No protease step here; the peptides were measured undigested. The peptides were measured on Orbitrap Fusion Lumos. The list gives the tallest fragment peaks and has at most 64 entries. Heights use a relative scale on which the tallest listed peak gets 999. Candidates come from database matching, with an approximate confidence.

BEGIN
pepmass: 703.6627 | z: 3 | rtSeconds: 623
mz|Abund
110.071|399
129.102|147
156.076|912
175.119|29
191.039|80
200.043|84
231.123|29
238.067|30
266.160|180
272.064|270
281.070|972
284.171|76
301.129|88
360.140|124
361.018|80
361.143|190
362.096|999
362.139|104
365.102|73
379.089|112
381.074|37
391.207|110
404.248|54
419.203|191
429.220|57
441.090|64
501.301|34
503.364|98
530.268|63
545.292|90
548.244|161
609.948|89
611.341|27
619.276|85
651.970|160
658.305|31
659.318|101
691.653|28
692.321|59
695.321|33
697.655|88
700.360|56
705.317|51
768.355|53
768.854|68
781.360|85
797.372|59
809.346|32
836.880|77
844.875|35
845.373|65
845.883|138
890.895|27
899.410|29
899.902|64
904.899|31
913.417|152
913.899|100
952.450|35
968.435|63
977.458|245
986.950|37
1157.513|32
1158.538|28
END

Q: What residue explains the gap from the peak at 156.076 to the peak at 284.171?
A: The distance between the peaks is 128.095, which fits the residue mass of lysine (K), 128.095.

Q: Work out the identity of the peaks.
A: y1 (156.076), y2 (284.171), y6 (700.360), y8 (952.450), y12²⁺ (695.321), y14²⁺ (781.360), y15²⁺ (845.883), y16³⁺ (609.948), b4 (419.203), b5 (548.244), b6 (619.276), b11 (1157.513), b13²⁺ (705.317), b15²⁺ (809.346), b16²⁺ (844.875), b17²⁺ (913.417), b18²⁺ (977.458), y2-H2O (266.160), y7-H2O (797.372), y11-NH3²⁺ (658.305), y15-H2O²⁺ (836.880), b17-NH3²⁺ (904.899), b18-H2O²⁺ (968.435), a4 (391.207), precursor-H2O³⁺ (697.655), imm. H (110.071), b16²⁺ 13C (845.373)

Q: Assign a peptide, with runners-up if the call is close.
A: {"[Gln->pyro-Glu]-QAVHEATGHKDHDHAAHKH": 0.99}